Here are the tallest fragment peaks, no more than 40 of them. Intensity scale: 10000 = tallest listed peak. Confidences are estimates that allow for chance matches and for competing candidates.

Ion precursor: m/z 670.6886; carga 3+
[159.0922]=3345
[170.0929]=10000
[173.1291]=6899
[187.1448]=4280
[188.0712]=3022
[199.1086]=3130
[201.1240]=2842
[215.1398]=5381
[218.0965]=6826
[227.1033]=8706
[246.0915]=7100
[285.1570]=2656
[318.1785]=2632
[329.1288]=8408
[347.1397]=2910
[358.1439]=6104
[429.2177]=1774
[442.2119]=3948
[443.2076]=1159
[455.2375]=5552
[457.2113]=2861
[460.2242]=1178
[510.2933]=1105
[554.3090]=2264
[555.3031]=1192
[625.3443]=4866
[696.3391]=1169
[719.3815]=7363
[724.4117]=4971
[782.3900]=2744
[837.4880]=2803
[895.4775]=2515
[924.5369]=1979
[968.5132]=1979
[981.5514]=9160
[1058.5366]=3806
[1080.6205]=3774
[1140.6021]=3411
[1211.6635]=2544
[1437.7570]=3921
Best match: NMTIIPEMVGSIVAVHNGK (confidence 99%)
Elemental formula: C87H148N24O26S2
Monoisotopic mass: 2009.0438 Da
Precursor mass error: +0.1 ppm
Matched intensity: 74%
Bond coverage: 13 of 18
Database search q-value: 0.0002
Source protein: 40S ribosomal protein S19 (PF3D7_1317800, C0H5C2)
Taxon: Plasmodium falciparum
Measured neutral mass: 2009.044 Da
Annotation: 173.1291 int. SI-CO, 187.1448 int. TI-CO, 199.1086 int. PE-CO, 201.1240 int. SI, 215.1398 int. TI, 218.0965 a2, 227.1033 int. PE, 246.0915 b2, 318.1785 y3, 329.1288 b3-H2O, 347.1397 b3, 358.1439 int. PEM, 442.2119 b4-H2O, 455.2375 y4, 457.2113 int. PEMV, 460.2242 b4, 554.3090 y5, 555.3031 b5-H2O, 625.3443 y6, 719.3815 y14++, 724.4117 y7, 924.5369 y9, 981.5514 y10, 1080.6205 y11, 1211.6635 y12, 1437.7570 y14

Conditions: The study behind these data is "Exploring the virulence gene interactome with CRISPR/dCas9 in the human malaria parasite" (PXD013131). The analysed material came from Plasmodium falciparum 3D7. Sample conditions: strain: 3D7. Digestion of the proteins employed trypsin. Measured on Q Exactive HF-X (HCD).